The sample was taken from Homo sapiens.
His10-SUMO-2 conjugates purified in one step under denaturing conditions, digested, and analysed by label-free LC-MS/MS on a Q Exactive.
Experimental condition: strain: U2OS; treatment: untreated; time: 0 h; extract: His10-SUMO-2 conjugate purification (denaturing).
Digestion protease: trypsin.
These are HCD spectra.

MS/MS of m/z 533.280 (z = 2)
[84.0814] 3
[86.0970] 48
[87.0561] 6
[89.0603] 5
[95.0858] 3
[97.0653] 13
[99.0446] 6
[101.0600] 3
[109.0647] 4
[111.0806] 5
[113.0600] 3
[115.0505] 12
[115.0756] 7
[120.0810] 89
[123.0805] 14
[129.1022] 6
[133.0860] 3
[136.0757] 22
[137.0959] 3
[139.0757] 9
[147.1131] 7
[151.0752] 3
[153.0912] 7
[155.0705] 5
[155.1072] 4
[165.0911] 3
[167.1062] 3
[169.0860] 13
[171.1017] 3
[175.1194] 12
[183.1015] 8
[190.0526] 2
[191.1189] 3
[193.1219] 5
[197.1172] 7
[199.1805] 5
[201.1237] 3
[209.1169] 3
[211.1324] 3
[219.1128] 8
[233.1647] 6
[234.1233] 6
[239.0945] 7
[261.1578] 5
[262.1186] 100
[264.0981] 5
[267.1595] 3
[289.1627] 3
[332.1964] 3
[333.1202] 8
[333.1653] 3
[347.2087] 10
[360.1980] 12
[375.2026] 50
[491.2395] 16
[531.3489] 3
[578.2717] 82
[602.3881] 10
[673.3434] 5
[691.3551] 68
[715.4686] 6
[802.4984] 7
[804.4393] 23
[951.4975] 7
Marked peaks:
| m/z | ion |
|---|---|
| 175.1194 | y1 |
| 289.1627 | y2 |
| 360.1980 | y3 |
| 491.2395 | y4 |
| 578.2717 | y5 |
| 691.3551 | y6 |
| 804.4393 | y7 |
| 115.0505 | b1 |
| 262.1186 | b2 |
| 375.2026 | b3 |
| 673.3434 | y6-18 |
| 87.0561 | a1 |
| 234.1233 | a2 |
| 347.2087 | a3 |
| 201.1237 | internal LS |
| 233.1647 | internal FL-28 |
| 261.1578 | internal FL |
| 86.0970 | imm. L/I |
| 120.0810 | imm. F |
Peptide matches:
- [+43.0058]-AFLLSMANR 0.99
Modified residues: carbamylation on the N-terminus
Calculated mass: 1064.5437 Da
Bond coverage: 8 of 8
Protein's organism: Homo sapiens
Measured neutral mass: 1064.545 Da
Order not fixed by the main ion series: none